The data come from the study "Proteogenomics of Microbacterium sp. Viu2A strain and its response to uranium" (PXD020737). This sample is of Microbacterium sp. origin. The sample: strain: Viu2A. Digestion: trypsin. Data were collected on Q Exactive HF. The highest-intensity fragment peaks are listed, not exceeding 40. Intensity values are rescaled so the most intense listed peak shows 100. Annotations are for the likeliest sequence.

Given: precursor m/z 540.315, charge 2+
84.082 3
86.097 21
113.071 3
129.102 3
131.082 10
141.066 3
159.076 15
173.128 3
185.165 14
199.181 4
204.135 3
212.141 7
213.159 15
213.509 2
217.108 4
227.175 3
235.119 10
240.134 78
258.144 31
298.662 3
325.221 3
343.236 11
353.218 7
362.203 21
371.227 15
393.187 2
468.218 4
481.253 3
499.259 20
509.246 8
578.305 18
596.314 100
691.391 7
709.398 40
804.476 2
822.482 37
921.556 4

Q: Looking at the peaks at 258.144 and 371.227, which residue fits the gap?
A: Measured gap 113.083 versus residue mass 113.084: a match to leucine or isoleucine (L/I).

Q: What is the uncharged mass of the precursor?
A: The expression (m/z − 1.00728) × 2 evaluates to 1078.615 Da.

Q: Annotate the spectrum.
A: 204.135 (y2) | 362.203 (y4) | 499.259 (y5) | 596.314 (y6) | 298.662 (y6^2+) | 709.398 (y7) | 822.482 (y8) | 921.556 (y9) | 159.076 (b2) | 258.144 (b3) | 371.227 (b4) | 129.102 (y1-H2O) | 481.253 (y5-H2O) | 578.305 (y6-H2O) | 691.391 (y7-H2O) | 804.476 (y8-H2O) | 141.066 (b2-H2O) | 240.134 (b3-H2O) | 353.218 (b4-H2O) | 131.082 (a2) | 343.236 (a4) | 185.165 (internal VI-CO) | 199.181 (internal IL-CO) | 213.159 (internal VI) | 227.175 (internal IL) | 235.119 (internal PH) | 393.187 (internal PHGT) | 84.082 (Imm-K-NH3) | 86.097 (Imm-L/I)

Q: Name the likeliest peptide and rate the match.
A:
1. GTVILPHGTGK (very strong, 99%)